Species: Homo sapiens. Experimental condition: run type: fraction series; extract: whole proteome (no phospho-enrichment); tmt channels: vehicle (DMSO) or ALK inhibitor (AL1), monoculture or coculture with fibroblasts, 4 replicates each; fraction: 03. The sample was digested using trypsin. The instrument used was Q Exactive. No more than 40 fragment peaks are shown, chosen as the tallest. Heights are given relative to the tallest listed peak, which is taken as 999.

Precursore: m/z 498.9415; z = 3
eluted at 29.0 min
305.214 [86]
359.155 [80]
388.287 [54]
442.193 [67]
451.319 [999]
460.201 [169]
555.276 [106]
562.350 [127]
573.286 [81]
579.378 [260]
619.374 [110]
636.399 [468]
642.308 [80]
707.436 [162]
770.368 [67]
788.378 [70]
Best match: TQETLSQAGQK[+304.2071] (near certain)
Precursor mass error: +1.1 ppm
Explained intensity: 98%
Bonds covered: 7 of 10
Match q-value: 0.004
Protein: Tumor protein D54 (TPD52L2, O43399)
Position in protein: 129-139
Residues the ladder does not order: T1-E3, S6-Q7
Peak assignments:
305.214 [86] <intact tag>
359.155 [80] <b3+>
388.287 [54] <none>
442.193 [67] <b4-H2O+>
451.319 [999] <y1+>
460.201 [169] <b4+>
555.276 [106] <b5-H2O+>
562.350 [127] <y2-NH3+>
573.286 [81] <b5+>
579.378 [260] <y2+>
619.374 [110] <y3-NH3+>
636.399 [468] <y3+>
642.308 [80] <b6-H2O+>
707.436 [162] <y4+>
770.368 [67] <b7-H2O+>
788.378 [70] <b7+>